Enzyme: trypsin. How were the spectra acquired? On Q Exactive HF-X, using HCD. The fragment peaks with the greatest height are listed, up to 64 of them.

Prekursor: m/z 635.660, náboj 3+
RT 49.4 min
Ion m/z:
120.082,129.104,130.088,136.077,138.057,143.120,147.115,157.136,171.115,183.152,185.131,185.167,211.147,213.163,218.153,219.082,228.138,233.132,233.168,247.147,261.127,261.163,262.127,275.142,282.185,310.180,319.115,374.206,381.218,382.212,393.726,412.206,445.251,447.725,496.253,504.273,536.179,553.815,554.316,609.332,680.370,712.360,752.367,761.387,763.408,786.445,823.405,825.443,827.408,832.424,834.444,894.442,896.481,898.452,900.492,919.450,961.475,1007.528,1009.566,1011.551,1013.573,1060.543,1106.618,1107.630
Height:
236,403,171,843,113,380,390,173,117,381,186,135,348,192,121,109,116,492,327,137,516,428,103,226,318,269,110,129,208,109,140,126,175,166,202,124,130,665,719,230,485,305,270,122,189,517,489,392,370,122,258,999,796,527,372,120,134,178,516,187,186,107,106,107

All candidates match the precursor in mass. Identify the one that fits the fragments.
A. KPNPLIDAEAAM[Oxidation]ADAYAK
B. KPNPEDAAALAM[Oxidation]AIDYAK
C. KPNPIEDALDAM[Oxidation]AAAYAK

Best fit: B
Number of matched b and y ions: 3 for A, 12 for B and 3 for C.

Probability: 99%
Peak labels:
129.10 y1-H2O
130.09 y1-NH3
136.08 imm. Y
147.12 y1
218.15 y2
275.14 b5-NH3++
381.22 y3
412.21 b8++
447.73 b9++
504.27 b10++
609.33 y5
680.37 y6
752.37 b7
763.41 y7-CH4SO
823.41 b8
827.41 y7
834.44 y8-CH4SO
894.44 b9
898.45 y8
1007.53 b10
Apparently also in the isolation window: YPLALTDSVYK, charge 2, m/z 635.35; its peaks: b2 261.13, y2 310.18, b4 445.25, y6 712.36, y7 825.44, y8 896.48, y9 1009.57, y10 1106.62